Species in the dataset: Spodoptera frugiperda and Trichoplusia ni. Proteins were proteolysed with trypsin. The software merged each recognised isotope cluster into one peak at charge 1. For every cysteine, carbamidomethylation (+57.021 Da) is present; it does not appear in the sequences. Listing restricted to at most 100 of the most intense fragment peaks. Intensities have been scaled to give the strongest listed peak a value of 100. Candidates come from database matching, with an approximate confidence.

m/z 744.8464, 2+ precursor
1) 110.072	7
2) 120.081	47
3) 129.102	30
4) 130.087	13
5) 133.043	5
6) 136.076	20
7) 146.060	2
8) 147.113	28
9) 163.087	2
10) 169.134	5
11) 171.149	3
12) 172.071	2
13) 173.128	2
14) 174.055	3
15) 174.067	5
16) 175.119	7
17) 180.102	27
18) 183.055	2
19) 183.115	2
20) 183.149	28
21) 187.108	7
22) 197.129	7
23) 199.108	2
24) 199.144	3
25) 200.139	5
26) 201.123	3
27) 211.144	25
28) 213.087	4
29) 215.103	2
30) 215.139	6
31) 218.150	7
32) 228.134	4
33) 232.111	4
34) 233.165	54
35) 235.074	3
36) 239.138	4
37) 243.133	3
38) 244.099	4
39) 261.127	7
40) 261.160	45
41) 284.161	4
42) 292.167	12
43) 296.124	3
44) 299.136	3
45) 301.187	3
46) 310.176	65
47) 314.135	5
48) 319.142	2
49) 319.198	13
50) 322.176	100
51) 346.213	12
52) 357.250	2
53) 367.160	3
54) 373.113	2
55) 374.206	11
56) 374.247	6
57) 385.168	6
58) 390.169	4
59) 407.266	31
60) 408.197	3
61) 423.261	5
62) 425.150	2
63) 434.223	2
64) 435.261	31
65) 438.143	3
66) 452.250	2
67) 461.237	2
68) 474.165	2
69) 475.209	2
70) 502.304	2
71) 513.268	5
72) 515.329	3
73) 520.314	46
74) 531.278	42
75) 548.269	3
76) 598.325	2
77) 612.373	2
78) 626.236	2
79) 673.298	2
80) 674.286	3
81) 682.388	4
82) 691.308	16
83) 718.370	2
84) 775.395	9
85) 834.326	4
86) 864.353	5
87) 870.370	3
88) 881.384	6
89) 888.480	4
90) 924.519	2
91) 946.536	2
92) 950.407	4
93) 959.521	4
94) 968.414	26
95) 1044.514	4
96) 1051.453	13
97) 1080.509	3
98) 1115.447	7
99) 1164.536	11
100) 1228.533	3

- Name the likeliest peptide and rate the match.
  LFLM[Oxidation]SW[Trp->Kynurenin]CPDTAK - 90%

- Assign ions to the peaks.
  y1 +K (147.113), y2 +A (218.150), y3 +T (319.198), y4 +D (434.223), y5 +P (531.278), y6 +C (691.308), y7 +W[Trp->Kynurenin] (881.384), y8 +S (968.414), y9 +M[Oxidation] (1115.447), y10 +L (1228.533), b2 +LF (261.160), b3 +L (374.247), y1-18 (129.102), y1-17 (130.087), y2-18 (200.139), y2-17 (201.123), y3-18 (301.187), y5-18 (513.268), y6-18 (673.298), y6-17 (674.286), y7-17 (864.353), y8-18 (950.407), y9-64 (1051.453), y10-64 (1164.536), a2 (233.165), int. PDT-18 (296.124), int. PDT (314.135), int. FLM[Oxidation] (408.197), int. M[Oxidation]SW[Trp->Kynurenin] (425.150), int. SW[Trp->Kynurenin]C (438.143), int. CPDT (474.165), F immonium (120.081), C(cam) immonium (133.043)

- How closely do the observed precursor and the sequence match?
  The m/z should be 744.8467 in theory, so the error is -0.4 ppm.

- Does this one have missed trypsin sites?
  Zero missed sites.